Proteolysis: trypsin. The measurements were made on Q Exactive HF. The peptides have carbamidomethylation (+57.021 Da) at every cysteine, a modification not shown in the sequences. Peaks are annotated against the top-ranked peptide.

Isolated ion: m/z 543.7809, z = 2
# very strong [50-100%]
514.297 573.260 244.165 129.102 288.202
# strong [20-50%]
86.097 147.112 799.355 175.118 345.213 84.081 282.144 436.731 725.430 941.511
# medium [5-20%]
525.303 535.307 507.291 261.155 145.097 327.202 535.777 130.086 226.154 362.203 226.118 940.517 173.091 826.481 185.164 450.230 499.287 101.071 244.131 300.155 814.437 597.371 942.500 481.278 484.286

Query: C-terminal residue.
R (arginine).

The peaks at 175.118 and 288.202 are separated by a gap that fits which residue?
That is a gap of 113.084, so it matches leucine or isoleucine (L/I) (residue mass 113.084).

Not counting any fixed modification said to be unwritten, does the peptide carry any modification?
Modifications to report: none.

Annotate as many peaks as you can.
175.118 [y1], 288.202 [y2], 514.297 [y4], 436.731 [y7++], 573.260 [b5], 799.355 [b7], 86.097 [L/I immonium]

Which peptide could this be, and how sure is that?
VDRSDPELR
Probability correct: 99%
Likely also present: VIRDLQTNK, 2+, precursor 543.82. Ions: 147.112 [y1], 261.155 [y2], 362.203 [y3], 484.286 [b4], 597.371 [b5], 725.430 [b6], 826.481 [b7], 940.517 [b8]